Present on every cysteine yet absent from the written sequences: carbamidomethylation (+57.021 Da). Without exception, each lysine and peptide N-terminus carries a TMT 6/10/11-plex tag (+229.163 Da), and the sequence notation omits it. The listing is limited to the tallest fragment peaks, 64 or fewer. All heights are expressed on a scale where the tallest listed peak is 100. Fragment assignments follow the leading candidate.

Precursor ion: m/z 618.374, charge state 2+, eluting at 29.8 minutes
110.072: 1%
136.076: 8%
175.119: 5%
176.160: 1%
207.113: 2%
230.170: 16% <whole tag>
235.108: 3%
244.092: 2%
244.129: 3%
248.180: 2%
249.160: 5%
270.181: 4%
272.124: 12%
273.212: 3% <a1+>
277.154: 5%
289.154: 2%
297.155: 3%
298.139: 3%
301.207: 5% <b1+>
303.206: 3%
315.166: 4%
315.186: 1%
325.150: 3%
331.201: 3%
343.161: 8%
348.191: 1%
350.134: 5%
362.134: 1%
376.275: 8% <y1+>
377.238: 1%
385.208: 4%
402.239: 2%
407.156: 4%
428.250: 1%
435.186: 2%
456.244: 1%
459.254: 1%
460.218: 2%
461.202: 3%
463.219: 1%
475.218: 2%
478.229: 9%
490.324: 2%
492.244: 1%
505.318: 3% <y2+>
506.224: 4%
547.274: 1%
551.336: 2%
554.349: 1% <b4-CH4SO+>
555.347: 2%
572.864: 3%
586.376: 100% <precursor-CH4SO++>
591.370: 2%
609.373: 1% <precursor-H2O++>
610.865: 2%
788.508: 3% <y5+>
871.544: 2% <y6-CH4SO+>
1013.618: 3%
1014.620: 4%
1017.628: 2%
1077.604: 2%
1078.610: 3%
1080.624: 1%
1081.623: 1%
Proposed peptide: AM(+15.99)GLLEK
Posterior probability: 90%
Formula: C49[13C]8H100N10[15N]2O15S
Monoisotopic mass: 1234.7361 Da
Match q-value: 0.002
Protein match: Amino acid ABC transporter ATP-binding protein (DQK91_19220, A0A6P1ZD02)
Neutral mass: 1234.733 Da

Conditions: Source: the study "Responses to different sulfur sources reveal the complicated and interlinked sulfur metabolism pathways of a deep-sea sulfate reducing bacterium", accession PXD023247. Taxonomy: Oceanidesulfovibrio marinus. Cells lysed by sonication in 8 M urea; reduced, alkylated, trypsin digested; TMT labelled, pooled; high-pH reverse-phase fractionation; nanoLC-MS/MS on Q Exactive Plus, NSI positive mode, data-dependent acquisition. Recorded for this sample: run type: fraction series; strain: CS1; material: cells. Enzyme used for proteolysis: trypsin. Spectra were recorded on Q Exactive Plus using HCD fragmentation.